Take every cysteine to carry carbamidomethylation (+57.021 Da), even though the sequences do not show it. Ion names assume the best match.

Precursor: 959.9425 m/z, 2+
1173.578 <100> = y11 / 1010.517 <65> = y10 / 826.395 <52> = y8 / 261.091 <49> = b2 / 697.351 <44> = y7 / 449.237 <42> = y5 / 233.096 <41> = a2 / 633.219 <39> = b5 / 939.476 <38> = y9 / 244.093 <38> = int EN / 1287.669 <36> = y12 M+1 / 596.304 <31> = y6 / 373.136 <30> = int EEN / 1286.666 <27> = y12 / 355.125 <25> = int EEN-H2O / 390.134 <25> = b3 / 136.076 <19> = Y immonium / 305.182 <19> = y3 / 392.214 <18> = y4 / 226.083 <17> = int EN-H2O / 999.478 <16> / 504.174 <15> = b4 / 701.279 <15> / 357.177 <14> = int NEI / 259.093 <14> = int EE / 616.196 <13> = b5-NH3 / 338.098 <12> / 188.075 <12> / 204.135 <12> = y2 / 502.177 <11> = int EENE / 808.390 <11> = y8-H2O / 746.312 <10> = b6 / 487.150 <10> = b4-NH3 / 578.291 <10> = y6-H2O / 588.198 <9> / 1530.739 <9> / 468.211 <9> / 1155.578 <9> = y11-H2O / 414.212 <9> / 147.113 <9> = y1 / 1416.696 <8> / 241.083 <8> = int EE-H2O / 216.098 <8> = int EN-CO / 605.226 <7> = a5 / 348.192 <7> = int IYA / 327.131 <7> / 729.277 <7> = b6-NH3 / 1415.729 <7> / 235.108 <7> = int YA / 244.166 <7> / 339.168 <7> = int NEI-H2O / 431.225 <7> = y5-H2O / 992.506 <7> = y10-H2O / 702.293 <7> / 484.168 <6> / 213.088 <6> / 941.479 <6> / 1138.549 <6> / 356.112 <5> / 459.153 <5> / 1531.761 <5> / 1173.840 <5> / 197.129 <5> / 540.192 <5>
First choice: MEENEIYAIETFGSTGK (confident, 99%)
Modified residues: none
Monoisotopic mass: 1917.8666 Da
Precursor error: +2.0 ppm
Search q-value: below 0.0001
Precursor neutral mass: 1917.870 Da
Residues whose order the peaks leave open: M1-E2

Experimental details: The sample was digested using trypsin. Tandem mass spectra were obtained by HCD.